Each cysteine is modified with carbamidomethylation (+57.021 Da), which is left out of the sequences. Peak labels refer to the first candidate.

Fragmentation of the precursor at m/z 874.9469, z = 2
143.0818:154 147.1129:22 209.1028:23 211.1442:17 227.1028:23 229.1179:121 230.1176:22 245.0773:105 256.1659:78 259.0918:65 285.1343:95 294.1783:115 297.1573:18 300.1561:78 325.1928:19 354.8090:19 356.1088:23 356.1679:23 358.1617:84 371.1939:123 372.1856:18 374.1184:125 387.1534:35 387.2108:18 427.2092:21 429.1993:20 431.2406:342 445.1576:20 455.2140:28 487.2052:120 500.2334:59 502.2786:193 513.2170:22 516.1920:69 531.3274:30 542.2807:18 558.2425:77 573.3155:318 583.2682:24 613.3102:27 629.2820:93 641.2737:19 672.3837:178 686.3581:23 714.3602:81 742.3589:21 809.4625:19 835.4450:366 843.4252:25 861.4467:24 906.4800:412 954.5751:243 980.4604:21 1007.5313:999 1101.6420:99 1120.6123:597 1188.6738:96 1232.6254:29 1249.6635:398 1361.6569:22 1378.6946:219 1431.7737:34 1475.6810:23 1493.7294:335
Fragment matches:
  143.08 b2+
  147.11 y1+
  209.10 int(AH)
  229.12 int(LD)
  245.08 int(DE)
  256.17 b3+
  259.09 int(EE)
  285.13 int(HF)
  294.18 y2+
  300.16 int(ALD)
  356.11 int(DEE-H2O)
  358.16 int(LDE)
  371.19 b4+
  374.12 int(DEE)
  427.21 int(AAHF)
  429.20 int(ALDE)
  431.24 y3+
  487.21 int(LDEE)
  500.23 b5+
  502.28 y4+
  573.32 y5+
  629.28 b6+
  672.38 y6+
  742.36 b7+
  835.45 y7+
  906.48 y8+
  1007.53 y9+
  1120.61 y10+
  1232.63 y11-NH3+
  1249.66 y11+
  1361.66 y12-NH3+
  1378.69 y12+
  1493.73 y13+
Putative peptide: AALDEELTAYVAAHFK
Posterior probability: 99%
Elemental formula: C80H121N19O25 | Error: +0.7 ppm | Matched intensity: 83% | Backbone bonds with an ion: 14 of 15 | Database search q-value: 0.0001 | Neutral mass: 1747.879 Da | Residues the ladder does not order: none

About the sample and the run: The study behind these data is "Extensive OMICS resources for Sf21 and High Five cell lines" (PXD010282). Species listed for the study: Spodoptera frugiperda and Trichoplusia ni. Recorded for this sample: strain: High Five; material: cells; extract: tryptic peptides, high pH reversed-phase prefractionated; method: MaxQuant Andromeda peak list, HCD FTMS. Peptides were produced with trypsin as the protease. The software merged each recognised isotope cluster into one peak at charge 1.